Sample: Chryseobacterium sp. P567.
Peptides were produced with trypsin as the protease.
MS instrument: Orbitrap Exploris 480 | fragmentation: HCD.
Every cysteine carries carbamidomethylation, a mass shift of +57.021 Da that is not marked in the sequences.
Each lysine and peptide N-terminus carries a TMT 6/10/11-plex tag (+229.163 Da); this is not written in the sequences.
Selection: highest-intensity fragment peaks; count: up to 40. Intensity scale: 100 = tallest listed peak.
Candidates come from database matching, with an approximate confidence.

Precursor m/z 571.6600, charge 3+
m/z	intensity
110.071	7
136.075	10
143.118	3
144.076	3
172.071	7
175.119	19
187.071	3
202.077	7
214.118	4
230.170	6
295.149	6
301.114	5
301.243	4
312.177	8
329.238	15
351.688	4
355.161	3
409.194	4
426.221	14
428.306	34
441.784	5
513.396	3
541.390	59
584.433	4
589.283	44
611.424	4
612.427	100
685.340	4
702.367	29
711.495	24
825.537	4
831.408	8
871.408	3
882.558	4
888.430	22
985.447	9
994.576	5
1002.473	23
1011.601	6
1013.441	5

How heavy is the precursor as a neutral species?
It comes to 1711.958 Da, via (m/z − 1.00728) × 3.

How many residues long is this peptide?
It contains 13 residues.

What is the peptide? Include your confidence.
VVLAVNGEIYNHR (confidence 99%)

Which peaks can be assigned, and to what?
immonium H	110.071
immonium Y	136.075
int. NG-CO	144.076
int. NG	172.071
y1	175.119
int. GE	187.071
int. VN	214.118
cleaved tag	230.170
y4++	295.149
int. NGE	301.114
a1	301.243
y2	312.177
b1	329.238
y5++	351.688
y3-NH3	409.194
y3	426.221
b2	428.306
a3	513.396
b3	541.390
a4	584.433
y4	589.283
b4	612.427
y5-NH3	685.340
y5	702.367
b5	711.495
b6	825.537
y6	831.408
y7-NH3	871.408
b7	882.558
y7	888.430
y8-NH3	985.447
b8-NH3	994.576
y8	1002.473
b8	1011.601

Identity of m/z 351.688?
What appears at m/z 351.688 is y5++, namely the last 5 residues (IYNHR), charge 2+.